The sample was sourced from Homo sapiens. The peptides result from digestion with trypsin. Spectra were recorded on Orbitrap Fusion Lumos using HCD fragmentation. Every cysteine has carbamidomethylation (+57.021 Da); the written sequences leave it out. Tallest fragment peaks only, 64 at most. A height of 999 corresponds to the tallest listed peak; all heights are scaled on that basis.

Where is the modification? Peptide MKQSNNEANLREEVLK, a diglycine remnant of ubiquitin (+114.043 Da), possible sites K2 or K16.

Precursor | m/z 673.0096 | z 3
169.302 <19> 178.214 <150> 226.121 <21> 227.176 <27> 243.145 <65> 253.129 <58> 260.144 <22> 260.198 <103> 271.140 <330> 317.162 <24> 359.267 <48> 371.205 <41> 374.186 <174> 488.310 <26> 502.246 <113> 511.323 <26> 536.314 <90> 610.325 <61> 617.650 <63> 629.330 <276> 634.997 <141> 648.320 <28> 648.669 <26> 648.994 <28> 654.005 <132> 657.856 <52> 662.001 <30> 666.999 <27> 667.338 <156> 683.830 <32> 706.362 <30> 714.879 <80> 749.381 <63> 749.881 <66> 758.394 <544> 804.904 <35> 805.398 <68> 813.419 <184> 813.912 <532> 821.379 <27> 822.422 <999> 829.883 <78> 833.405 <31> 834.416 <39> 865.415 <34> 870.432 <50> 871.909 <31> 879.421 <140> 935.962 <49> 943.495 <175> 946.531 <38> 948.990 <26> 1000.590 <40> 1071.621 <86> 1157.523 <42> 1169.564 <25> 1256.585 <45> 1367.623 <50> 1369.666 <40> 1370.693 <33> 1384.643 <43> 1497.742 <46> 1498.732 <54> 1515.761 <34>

MK(+114.04)QSNNEANLREEVLK, modified at K2. Take b(2) at 374.186, y(13)(2+) at 758.394 and y(14)(2+) at 822.422: this evidence fits K2 and not K16.

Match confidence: near certain, 99%
Matched peaks: y(2) (260.20), y(3) (359.27), internal K(+114.04)Q (371.21), b(2) (374.19), y(4) (488.31), b(3) (502.25), y(9)(2+) (536.31), y(15)(3+) (629.33), y(11)(2+) (657.86), prec-NH3(3+) (667.34), y(12)-NH3(2+) (706.36), y(12)(2+) (714.88), y(13)-NH3(2+) (749.88), y(13)(2+) (758.39), y(14)-H2O(2+) (813.42), y(14)-NH3(2+) (813.91), y(14)(2+) (822.42), b(13)(2+) (829.88), b(14)(2+) (879.42), b(15)(2+) (935.96), y(15)(2+) (943.50), y(8) (1000.59), y(9) (1071.62)